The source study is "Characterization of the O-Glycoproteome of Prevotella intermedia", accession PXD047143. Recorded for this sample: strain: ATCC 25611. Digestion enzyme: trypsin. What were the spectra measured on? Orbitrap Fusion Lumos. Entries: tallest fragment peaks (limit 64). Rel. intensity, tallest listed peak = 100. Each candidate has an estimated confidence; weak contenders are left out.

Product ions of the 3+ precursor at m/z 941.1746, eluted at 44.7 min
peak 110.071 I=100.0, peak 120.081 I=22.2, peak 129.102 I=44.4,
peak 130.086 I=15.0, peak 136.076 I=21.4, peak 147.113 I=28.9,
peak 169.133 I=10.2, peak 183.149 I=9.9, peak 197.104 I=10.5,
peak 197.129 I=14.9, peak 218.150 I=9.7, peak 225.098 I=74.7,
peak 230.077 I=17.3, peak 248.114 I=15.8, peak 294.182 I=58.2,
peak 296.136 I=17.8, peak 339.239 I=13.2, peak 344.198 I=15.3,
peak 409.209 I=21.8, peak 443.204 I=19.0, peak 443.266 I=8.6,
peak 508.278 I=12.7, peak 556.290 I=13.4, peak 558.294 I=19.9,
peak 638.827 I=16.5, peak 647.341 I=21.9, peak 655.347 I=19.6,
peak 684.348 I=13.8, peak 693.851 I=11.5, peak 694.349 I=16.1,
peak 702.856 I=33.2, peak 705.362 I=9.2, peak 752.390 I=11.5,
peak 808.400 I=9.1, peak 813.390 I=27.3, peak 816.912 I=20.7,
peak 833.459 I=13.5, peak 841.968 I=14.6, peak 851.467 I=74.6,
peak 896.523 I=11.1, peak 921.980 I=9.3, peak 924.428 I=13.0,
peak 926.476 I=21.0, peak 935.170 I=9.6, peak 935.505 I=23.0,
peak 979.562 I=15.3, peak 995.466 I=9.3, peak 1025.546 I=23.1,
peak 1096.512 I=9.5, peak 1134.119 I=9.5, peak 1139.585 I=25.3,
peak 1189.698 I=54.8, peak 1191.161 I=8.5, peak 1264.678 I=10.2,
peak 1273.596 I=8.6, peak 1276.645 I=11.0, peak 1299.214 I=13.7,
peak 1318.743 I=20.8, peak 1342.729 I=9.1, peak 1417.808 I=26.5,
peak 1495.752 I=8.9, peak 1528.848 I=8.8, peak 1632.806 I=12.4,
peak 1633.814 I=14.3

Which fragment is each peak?
y1 = 147.11, y2 = 294.18, y3 = 409.21, y4 = 508.28, y5 = 655.35, y7 = 851.47, y8 = 979.56, y10 = 1189.70, y11 = 1318.74, y12 = 1417.81, y14(2+) = 841.97, y22(2+) = 1299.21, y23(2+) = 1342.73, b2 = 225.10, b3 = 296.14, b4 = 443.20, b5 = 556.29, b6 = 684.35, b7 = 813.39, b8 = 926.48, b9 = 1025.55, b10 = 1139.59, b11 = 1276.65, b11(2+) = 638.83, b12(2+) = 702.86, b13(2+) = 752.39, b14 = 1632.81, b14(2+) = 816.91, b16(2+) = 921.98, b22(2+) = 1264.68, y1-18 = 129.10, y1-17 = 130.09, y7-18 = 833.46, y13-17 = 1528.85, b12-18(2+) = 693.85, b12-17(2+) = 694.35, b14-17(2+) = 808.40, a2 = 197.10, prec-18(3+) = 935.17, prec-17(3+) = 935.51, internal PV-28 = 169.13, internal PV = 197.13, internal PIK = 339.24, internal PVF = 344.20, internal PVFV = 443.27, internal PVFVD = 558.29, internal PVFVDF = 705.36, immonium H = 110.07, immonium F = 120.08, b14 isotope = 1633.81

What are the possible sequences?
HSAFLQEIVNHQVEPIKPVFVDFK
How sure: 99%

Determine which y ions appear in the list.
y1, y2, y3, y4, y5, y7, y8, y10, y11, y12, y14, y22 and y23.

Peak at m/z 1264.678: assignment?
For m/z 1264.678, the assignment is b22(2+): the first 22 residues (HSAFLQEIVNHQVEPIKPVFVD), charge 2+.

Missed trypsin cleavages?
Missed cleavages: none.